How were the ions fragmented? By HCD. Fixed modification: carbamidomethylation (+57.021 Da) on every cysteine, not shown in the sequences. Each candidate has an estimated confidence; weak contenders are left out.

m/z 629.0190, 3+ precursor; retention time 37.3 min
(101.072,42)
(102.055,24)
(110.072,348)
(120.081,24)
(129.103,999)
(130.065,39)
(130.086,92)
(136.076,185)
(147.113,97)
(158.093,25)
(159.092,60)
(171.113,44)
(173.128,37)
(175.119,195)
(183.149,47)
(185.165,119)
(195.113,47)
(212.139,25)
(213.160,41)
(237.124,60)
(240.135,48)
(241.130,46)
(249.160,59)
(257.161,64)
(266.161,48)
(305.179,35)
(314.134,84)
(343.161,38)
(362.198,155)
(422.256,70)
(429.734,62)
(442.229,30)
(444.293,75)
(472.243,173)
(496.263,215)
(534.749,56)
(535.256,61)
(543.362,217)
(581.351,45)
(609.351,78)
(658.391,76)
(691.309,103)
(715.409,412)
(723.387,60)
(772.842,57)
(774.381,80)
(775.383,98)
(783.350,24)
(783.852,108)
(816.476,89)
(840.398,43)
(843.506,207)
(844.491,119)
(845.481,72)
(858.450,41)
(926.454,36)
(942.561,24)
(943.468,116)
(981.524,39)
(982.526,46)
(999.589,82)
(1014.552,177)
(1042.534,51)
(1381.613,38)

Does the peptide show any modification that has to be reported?
No, nothing to report.

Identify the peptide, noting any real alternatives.
TRTHINYGVKGDVAVVR (prob. 0.99)

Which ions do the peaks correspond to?
110.072 imm(H), 136.076 imm(Y), 158.093 y1-NH3, 171.113 internal VA, 175.119 y1, 241.130 b2-NH3, 257.161 y2-NH3, 305.179 b5^2, 343.161 internal GDVA, 362.198 b6^2, 422.256 y8^2, 444.293 y4, 472.243 b8^2, 496.263 b4, 543.362 y5, 581.351 a5, 609.351 b5, 658.391 y6, 715.409 y7, 723.387 b6, 843.506 y8, 926.454 b8-NH3, 942.561 y9, 943.468 b8, 999.589 y10, 1014.552 a9, 1042.534 b9